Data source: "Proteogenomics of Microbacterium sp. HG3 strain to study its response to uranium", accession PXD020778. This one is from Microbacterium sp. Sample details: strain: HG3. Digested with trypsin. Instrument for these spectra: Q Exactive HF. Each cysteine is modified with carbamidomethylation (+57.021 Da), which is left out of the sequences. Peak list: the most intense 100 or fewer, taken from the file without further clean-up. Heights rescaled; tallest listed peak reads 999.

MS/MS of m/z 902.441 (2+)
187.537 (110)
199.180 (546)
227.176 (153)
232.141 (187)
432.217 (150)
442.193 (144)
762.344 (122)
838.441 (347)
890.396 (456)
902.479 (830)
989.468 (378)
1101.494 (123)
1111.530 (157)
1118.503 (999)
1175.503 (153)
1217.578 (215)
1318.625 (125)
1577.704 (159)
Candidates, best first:
1. ILDGSTVEVQNTDAEGR (99%)
Elemental formula: C73H122N22O31 | Monoisotopic mass: 1802.8646 Da | Intensity explained: 65% | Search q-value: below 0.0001 | Observed mass: 1802.867 Da
Assigned peaks: 199.180 (a_2) | 227.176 (b_2) | 232.141 (y_2) | 432.217 (y_4) | 762.344 (y_7) | 890.396 (y_8) | 989.468 (y_9) | 1118.503 (y_10) | 1217.578 (y_11) | 1318.625 (y_12) | 1577.704 (y_15)